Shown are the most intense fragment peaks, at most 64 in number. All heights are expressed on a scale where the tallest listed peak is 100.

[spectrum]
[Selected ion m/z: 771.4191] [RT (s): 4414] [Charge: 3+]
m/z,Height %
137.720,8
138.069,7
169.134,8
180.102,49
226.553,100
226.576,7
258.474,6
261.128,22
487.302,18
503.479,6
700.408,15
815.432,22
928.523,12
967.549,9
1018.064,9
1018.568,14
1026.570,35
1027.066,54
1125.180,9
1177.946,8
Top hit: IM[Oxidation]PIRVLGADGSGTLDNVAAGIR
Posterior probability: 0.60
Neutral mass: 2311.235 Da
Annotated peaks: {"261.128": "b2", "487.302": "y5", "700.408": "y7", "815.432": "y8", "928.523": "y9", "1018.064": "y21-NH3²⁺", "1018.568": "y21-NH3²⁺ 13C", "1026.570": "y21²⁺", "1027.066": "y21²⁺ 13C"}

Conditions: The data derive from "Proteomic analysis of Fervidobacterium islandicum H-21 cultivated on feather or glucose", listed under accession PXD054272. Organism: Fervidobacterium islandicum. The study asks which enzymes the thermophilic anaerobe Fervidobacterium islandicum H-21 uses to degrade feather keratin. Cells were grown with chicken feather or glucose as sole carbon source, and the cellular proteome and exoproteome were compared by label-free shotgun proteomics. Conditions of this sample: strain: H-21; genome: CP126499. The sample was digested using trypsin. Instrument of acquisition: Orbitrap Exploris 480.